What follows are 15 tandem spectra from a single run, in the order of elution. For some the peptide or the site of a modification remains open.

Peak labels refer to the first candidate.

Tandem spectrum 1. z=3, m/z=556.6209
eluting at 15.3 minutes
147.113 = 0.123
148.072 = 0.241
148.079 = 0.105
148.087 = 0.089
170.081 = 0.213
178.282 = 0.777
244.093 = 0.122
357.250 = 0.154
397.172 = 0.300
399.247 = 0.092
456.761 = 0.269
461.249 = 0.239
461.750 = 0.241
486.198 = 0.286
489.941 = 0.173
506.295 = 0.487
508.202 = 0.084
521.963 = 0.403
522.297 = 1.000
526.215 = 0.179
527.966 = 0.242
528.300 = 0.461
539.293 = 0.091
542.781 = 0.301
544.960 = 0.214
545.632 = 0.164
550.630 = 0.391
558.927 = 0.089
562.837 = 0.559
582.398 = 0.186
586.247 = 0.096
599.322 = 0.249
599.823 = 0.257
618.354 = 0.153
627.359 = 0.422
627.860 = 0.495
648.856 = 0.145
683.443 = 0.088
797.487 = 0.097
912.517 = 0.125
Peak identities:
461.249	y8++
542.781	y9++
599.322	y10++
648.856	y11++
461.750	y8++ iso1
599.823	y10++ iso1
Top candidate: GANEVLYPEHAQALR [strong, 90%]
Modified residues: none
Elemental formula: C73H114N22O23
Precursor mass error: -1.1 ppm
Intensity explained: 14%

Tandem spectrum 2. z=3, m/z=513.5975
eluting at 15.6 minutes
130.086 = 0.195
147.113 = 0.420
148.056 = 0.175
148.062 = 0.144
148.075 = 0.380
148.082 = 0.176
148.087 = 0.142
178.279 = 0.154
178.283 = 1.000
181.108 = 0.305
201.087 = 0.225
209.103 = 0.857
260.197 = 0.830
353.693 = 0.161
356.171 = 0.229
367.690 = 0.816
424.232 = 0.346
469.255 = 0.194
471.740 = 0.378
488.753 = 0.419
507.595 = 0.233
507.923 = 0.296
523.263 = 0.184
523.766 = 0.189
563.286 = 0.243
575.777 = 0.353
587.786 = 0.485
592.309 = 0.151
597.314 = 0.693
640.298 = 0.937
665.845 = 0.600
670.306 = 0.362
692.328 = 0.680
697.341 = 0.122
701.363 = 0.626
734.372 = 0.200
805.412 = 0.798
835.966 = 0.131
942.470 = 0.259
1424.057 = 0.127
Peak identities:
147.113	y1
260.197	y2
563.286	y4
692.328	y5
805.412	y6
942.470	y7
471.740	y7++
592.309	y9++
665.845	y10++
701.363	y11++
209.103	b2
356.171	b3
469.255	b4
597.314	b5
734.372	b6
367.690	b6++
424.232	b7++
488.753	b8++
575.777	b9++
640.298	b10++
130.086	y1-NH3
181.108	a2
507.595	p-H2O+++
507.923	p-NH3+++
Top candidate: HAFLQHIEC[+71.0371]EIK [strong, 90%]

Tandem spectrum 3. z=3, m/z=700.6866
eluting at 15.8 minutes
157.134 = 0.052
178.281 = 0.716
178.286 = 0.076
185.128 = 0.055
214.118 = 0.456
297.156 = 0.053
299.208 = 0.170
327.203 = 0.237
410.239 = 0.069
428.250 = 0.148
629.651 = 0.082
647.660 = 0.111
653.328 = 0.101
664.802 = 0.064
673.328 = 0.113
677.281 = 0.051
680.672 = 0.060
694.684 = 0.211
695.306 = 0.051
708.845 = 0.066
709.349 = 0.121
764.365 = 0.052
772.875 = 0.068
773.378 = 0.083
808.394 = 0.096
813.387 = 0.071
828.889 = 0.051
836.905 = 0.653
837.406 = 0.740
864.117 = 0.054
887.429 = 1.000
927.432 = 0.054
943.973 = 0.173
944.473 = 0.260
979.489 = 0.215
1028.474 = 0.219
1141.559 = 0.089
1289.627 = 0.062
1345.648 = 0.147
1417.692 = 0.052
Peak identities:
813.387	y7
927.432	y8
1028.474	y9
1141.559	y10
1345.648	y12
673.328	y12++
708.845	y13++
772.875	y14++
808.394	y15++
836.905	y16++
887.429	y17++
943.973	y18++
629.651	y18+++
979.489	y19++
653.328	y19+++
214.118	b3
327.203	b4
428.250	b5
764.365	y14-NH3++
410.239	b5-H2O
299.208	a4
694.684	p-H2O+++
157.134	AL-CO internal
185.128	AL internal
773.378	y14++ iso1
837.406	y16++ iso1
944.473	y18++ iso1
Top candidate: AAALTGAQAGFLTNDQHTNAK [very strong, 99%]
Modified residues: none
Elemental formula: C89H142N28O31
Precursor mass error: -0.8 ppm
Intensity explained: 79%

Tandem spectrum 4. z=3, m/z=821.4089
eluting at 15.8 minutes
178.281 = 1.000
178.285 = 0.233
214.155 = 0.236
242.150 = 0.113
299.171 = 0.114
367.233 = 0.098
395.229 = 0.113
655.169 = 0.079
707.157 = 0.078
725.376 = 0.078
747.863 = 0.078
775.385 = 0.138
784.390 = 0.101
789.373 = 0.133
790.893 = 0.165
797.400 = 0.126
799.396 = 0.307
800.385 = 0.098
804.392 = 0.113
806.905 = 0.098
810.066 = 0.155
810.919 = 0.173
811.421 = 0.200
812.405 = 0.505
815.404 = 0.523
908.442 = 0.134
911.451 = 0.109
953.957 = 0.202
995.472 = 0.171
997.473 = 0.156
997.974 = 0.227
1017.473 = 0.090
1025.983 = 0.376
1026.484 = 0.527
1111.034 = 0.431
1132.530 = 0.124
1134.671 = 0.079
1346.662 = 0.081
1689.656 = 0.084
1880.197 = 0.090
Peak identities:
908.442	y9
995.472	y10
1132.530	y11
1346.662	y13
953.957	y19++
997.473	y20++
1025.983	y21++
1111.034	y23++
242.150	b2
299.171	b3
1017.473	y21-NH3++
395.229	b4-NH3
725.376	b15-H2O++
214.155	a2
815.404	p-H2O+++
997.974	y20++ iso1
1026.484	y21++ iso1
Top candidate: QIGLGSSSGTIDTIHSTSATQSTGR [strong, 90%]
Modified residues: none
Elemental formula: C99H168N32O41
Precursor mass error: +0.2 ppm
Intensity explained: 47%

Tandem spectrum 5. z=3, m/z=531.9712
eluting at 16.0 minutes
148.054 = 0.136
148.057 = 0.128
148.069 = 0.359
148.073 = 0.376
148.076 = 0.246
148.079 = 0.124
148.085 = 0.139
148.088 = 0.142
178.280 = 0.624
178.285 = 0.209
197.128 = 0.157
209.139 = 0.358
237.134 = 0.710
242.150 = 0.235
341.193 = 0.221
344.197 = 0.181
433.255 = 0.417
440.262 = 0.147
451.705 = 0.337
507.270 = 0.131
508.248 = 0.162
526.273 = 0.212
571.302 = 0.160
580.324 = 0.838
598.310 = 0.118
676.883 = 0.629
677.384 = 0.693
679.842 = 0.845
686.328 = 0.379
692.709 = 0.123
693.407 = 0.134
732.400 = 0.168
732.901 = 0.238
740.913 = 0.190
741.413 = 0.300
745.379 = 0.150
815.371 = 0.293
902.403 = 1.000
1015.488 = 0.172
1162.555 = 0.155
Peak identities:
598.310	y5
745.379	y6
676.883	y11++
740.913	y12++
242.150	b2
732.400	y12-NH3++
677.384	y11++ iso1
732.901	y12-NH3++ iso1
741.413	y12++ iso1
Top candidate: LQQRPLLFWHGAK [strong, 90%]
Modified residues: none
Elemental formula: C76H116N22O16
Precursor mass error: -1.4 ppm
Intensity explained: 22%

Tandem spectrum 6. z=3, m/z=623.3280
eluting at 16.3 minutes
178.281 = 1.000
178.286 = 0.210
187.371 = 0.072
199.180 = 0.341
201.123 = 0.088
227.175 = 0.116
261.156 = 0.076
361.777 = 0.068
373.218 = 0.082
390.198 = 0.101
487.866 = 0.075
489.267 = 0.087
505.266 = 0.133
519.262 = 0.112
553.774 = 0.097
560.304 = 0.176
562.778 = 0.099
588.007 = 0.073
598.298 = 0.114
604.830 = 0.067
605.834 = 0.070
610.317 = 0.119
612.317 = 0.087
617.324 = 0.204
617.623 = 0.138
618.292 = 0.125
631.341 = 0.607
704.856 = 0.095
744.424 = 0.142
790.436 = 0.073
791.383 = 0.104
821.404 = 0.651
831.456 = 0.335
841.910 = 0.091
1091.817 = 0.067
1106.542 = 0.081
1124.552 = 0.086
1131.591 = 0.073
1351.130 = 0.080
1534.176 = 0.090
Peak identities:
261.156	y3
390.198	y4
489.267	y5
560.304	y6
631.341	y7
744.424	y8
831.456	y9
821.404	y17++
227.175	b2
519.262	b10++
1124.552	b11
562.778	b11++
1106.542	b11-H2O
553.774	b11-H2O++
610.317	b12-H2O++
199.180	a2
617.324	p-H2O+++
201.123	IS internal
Top candidate: LISC[+71.0371]HLGNGASIAAVEGGK [strong, 90%]

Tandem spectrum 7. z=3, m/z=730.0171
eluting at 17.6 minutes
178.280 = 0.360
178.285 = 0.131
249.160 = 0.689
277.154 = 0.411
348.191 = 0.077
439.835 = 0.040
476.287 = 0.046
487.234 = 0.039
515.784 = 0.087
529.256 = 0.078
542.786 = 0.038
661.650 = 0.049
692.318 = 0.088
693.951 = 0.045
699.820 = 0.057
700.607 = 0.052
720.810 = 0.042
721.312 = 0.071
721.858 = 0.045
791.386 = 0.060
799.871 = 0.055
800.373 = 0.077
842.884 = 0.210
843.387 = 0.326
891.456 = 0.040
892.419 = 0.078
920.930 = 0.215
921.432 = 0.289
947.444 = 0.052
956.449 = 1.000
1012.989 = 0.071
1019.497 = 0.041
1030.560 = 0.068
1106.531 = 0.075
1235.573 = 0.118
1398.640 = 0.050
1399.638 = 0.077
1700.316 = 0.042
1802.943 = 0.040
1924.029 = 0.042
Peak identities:
529.256	y4
692.318	y5
791.386	y6
1019.497	y8
1106.531	y9
1235.573	y10
1398.640	y11
699.820	y11++
842.884	y14++
892.419	y15++
920.930	y16++
956.449	y17++
1012.989	y18++
277.154	b2
348.191	b3
947.444	b17-NH3++
249.160	a2
843.387	y14++ iso1
921.432	y16++ iso1
1399.638	y11 iso1
Top candidate: YLAGVSAQYESEVVYHNMK [very strong, 99%]
Modified residues: none
Elemental formula: C98H146N24O31S
Precursor mass error: -0.5 ppm
Intensity explained: 74%

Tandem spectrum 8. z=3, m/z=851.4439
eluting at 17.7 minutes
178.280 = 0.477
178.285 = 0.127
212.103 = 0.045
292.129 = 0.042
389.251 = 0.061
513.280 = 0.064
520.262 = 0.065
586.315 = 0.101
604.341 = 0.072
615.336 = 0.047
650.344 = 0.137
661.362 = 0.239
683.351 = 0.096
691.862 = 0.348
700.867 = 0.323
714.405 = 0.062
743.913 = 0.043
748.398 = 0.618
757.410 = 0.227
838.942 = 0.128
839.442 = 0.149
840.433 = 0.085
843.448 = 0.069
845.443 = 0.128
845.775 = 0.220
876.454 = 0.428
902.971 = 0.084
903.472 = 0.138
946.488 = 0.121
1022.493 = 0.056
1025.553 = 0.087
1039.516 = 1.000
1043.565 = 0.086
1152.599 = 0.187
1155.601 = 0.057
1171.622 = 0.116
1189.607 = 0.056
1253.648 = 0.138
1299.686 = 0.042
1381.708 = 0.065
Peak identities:
389.251	y3
604.341	y5
661.362	y6
748.398	y7
876.454	y8
1039.516	y9
520.262	y9++
1152.599	y10
1253.648	y11
1381.708	y12
615.336	b5
714.405	b6
843.448	b7
1043.565	b9
1171.622	b10
586.315	b10++
1299.686	b11
650.344	b11++
700.867	b12++
757.410	b13++
838.942	b14++
902.971	b15++
946.488	b16++
1189.607	b21++
1022.493	y9-NH3
1025.553	b9-H2O
513.280	b9-H2O++
691.862	b12-H2O++
845.443	p-H2O+++
845.775	p-NH3+++
292.129	YQ internal
839.442	b14++ iso1
903.472	b15++ iso1
Top candidate: QVHHLVESLQQTIYQSGSQTLR [strong, 90%]; or VQHHLVESLQQTIYQSGSQTLR [very weak, 10%]
The peaks leave doubt about the order of one residue pair.
Modified residues: none
Elemental formula: C110H178N34O36
Precursor mass error: -1.7 ppm
Intensity explained: 86%

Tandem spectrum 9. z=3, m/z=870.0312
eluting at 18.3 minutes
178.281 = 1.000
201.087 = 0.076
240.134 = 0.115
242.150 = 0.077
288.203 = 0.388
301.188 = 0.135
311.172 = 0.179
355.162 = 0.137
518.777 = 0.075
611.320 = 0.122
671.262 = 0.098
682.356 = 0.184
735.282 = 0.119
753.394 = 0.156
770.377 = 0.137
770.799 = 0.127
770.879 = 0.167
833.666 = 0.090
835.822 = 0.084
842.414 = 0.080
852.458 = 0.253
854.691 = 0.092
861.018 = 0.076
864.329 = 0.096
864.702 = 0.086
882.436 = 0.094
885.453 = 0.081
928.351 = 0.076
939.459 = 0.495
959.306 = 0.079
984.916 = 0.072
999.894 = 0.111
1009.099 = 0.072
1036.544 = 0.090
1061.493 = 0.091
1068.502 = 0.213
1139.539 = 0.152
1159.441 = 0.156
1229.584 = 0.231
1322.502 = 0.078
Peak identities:
301.188	y3
611.320	y5
682.356	y6
753.394	y7
882.436	y8
939.459	y9
1068.502	y10
1139.539	y11
201.087	b2
735.282	b12++
770.799	b13++
928.351	b16++
1159.441	b10-H2O
1322.502	b11-H2O
Top candidate: EAM[Oxidation]DEIGHDYYEAEGEAAFYGPK [strong, 90%]
Modified residues: oxidation on M3
Elemental formula: C115H158N26O42S
Precursor mass error: -1.1 ppm
Intensity explained: 35%

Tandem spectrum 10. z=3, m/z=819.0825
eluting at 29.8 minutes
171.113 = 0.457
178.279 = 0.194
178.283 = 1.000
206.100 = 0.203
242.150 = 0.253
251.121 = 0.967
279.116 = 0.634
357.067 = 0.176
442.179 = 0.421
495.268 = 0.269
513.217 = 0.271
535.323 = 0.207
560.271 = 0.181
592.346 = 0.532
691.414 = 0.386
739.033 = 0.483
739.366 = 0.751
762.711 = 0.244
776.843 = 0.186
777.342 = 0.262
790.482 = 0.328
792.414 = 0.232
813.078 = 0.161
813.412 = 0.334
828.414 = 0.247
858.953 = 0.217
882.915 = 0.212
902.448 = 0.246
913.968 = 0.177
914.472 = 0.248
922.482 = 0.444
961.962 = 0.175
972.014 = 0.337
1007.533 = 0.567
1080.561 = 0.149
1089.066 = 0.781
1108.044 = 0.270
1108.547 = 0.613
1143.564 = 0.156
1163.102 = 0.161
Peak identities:
535.323	y4
592.346	y5
691.414	y6
790.482	y7
922.482	y16++
972.014	y17++
1007.533	y18++
1089.066	y19++
279.116	b2
442.179	b3
513.217	b4
776.843	b13++
882.915	b15++
913.968	y16-NH3++
1080.561	y19-NH3++
251.121	a2
813.078	p-H2O+++
813.412	p-NH3+++
171.113	AV internal
777.342	b13++ iso1
914.472	y16-NH3++ iso1
Top candidate: MFYAVQQSEHTETLVVGLFQK [strong, 90%]
Modified residues: none
Elemental formula: C112H171N27O33S
Precursor mass error: +0.1 ppm
Intensity explained: 57%

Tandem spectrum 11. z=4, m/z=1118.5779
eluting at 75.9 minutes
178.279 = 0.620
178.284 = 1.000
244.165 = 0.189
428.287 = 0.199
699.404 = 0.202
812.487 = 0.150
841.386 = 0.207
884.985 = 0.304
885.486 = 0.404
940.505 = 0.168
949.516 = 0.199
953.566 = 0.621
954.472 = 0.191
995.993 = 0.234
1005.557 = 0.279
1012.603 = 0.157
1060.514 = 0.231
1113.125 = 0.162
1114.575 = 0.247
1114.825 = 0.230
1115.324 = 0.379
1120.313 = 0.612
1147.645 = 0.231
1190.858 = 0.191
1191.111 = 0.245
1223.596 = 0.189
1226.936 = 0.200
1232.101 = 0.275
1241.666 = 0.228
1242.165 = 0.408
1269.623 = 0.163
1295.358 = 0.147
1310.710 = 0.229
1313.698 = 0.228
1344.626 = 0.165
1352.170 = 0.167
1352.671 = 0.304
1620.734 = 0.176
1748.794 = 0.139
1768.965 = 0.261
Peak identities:
428.287	y4
953.566	y9
1147.645	y11
1310.710	y12
1768.965	y16
884.985	y16++
1005.557	y18++
1241.666	y22++
841.386	b8
954.472	b9
1344.626	b12
1620.734	b14
1748.794	b15
1352.170	b23++
940.505	y17-NH3++
885.486	y16++ iso1
1242.165	y22++ iso1
1352.671	b23++ iso1
Top candidate: DSMTVGHIINEFFEQKIEETLIQPTFIYGHPVEISPLAK [strong, 90%]
Modified residues: none
Elemental formula: C206H316N48O61S
Precursor mass error: +0.1 ppm
Intensity explained: 43%

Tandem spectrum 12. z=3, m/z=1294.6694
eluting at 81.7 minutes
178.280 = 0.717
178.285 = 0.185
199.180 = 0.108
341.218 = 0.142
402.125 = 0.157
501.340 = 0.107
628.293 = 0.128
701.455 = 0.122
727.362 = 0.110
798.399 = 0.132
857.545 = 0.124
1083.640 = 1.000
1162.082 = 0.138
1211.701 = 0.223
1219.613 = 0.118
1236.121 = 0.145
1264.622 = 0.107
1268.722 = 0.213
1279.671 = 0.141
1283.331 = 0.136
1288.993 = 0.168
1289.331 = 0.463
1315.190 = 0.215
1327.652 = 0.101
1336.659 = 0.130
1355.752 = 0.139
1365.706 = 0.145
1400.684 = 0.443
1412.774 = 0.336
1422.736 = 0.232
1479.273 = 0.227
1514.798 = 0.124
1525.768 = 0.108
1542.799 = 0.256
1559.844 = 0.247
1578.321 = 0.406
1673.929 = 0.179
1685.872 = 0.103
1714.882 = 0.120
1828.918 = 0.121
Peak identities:
501.340	y5
701.455	y7
857.545	y9
1083.640	y11
1211.701	y13
1268.722	y14
1355.752	y15
1412.774	y16
1559.844	y17
1542.799	y32++
1578.321	y33++
341.218	b3
628.293	b6
727.362	b7
798.399	b8
1162.082	b23++
1327.652	b27-NH3++
199.180	a2
1288.993	p-NH3+++
402.125	NDGD internal
1289.331	p-NH3+++ iso1
Top candidate: LINDGDVAGAINTAFDHTGVDILFGSGGAPEGVLSAVALK [strong, 90%]
Modified residues: none
Elemental formula: C172H273N45O57
Precursor mass error: +0.4 ppm
Intensity explained: 57%

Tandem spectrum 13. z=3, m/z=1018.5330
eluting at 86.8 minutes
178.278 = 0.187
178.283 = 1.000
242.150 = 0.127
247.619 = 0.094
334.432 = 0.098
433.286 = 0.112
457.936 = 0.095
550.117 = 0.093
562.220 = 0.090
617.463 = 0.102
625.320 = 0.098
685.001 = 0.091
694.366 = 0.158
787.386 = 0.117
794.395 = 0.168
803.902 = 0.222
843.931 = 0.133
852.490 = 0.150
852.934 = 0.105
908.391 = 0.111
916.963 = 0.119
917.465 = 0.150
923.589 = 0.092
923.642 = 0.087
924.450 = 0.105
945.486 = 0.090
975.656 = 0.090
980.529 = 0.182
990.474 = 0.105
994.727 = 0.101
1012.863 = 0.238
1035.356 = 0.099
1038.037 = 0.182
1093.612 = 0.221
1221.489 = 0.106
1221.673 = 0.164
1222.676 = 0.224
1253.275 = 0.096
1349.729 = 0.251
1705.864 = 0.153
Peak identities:
625.320	y5
980.529	y8
1093.612	y9
1221.673	y11
1349.729	y12
852.934	b16++
916.963	b17++
794.395	b15-H2O++
843.931	b16-H2O++
1012.863	p-NH3+++
242.150	GAL internal
917.465	b17++ iso1
1222.676	y11 iso1
Top candidate: IPGFAAIHPLQDEDTVQGALELLYDLSK [weak, 60%]

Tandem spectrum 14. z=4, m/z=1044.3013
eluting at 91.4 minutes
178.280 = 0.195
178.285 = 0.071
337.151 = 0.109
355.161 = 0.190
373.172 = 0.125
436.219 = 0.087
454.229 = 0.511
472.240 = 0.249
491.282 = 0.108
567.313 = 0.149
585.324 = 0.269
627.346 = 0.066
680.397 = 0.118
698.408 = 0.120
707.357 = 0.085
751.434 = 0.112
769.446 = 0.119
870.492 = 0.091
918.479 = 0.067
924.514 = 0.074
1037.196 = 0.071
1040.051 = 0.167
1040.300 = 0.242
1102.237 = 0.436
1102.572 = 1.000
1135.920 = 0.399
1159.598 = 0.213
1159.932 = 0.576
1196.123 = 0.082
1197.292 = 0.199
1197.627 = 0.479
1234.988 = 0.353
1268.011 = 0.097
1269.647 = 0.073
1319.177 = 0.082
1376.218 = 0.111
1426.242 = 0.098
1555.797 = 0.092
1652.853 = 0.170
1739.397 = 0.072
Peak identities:
491.282	y5
707.357	y7
918.479	y17++
1196.123	y22++
1269.647	y23++
1319.177	y24++
1426.242	y26++
1652.853	y30++
1102.237	y30+++
1135.920	y31+++
1159.598	y32+++
1197.292	y33+++
1234.988	y34+++
1268.011	y35+++
373.172	b4
472.240	b5
585.324	b6
698.408	b7
769.446	b8
870.492	b9
355.161	b4-H2O
454.229	b5-H2O
567.313	b6-H2O
680.397	b7-H2O
751.434	b8-H2O
1555.797	b29-H2O++
1040.051	p-NH3++++
1040.300	p-NH3++++ iso1
1102.572	y30+++ iso1
1159.932	y32+++ iso1
1197.627	y33+++ iso1
Top candidate: EAATVIIATPVEQTLVM[Oxidation]LEELAHSGIEHELLITDVGSTK [strong, 90%]
Modified residues: oxidation on M17
Elemental formula: C183H305N45O63S
Precursor mass error: -0.1 ppm
Intensity explained: 89%

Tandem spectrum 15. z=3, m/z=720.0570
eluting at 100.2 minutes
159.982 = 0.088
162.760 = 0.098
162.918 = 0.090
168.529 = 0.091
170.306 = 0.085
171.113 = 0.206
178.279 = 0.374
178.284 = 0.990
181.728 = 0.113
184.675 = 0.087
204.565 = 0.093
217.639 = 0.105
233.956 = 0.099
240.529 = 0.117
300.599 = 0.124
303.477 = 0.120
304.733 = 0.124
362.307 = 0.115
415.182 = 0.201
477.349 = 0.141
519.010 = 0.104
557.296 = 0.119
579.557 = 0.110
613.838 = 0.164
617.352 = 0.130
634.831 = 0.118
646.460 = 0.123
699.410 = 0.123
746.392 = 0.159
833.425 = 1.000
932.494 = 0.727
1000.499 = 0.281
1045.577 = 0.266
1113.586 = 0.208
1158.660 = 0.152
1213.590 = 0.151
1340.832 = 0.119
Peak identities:
617.352	y5
746.392	y6
833.425	y7
932.494	y8
1045.577	y9
1158.660	y10
171.113	b2
415.182	b4
1000.499	b9
1113.586	b10
Top candidate: GIDELVEMILLVSEVEELK [strong, 90%]
Modified residues: none
Elemental formula: C96H164N20O33S
Precursor mass error: +0.1 ppm
Intensity explained: 44%

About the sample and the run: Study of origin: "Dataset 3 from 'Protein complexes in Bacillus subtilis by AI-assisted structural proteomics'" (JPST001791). The sample originates from Bacillus subtilis subsp. subtilis str. 168. Sample conditions: strain: 168; material: cells, soluble proteome; treatment: in-cell crosslinking with DSSO; extract: crosslinked peptides enriched by cation exchange and size exclusion chromatography. enzyme=trypsin. Which instrument? Orbitrap Fusion Lumos.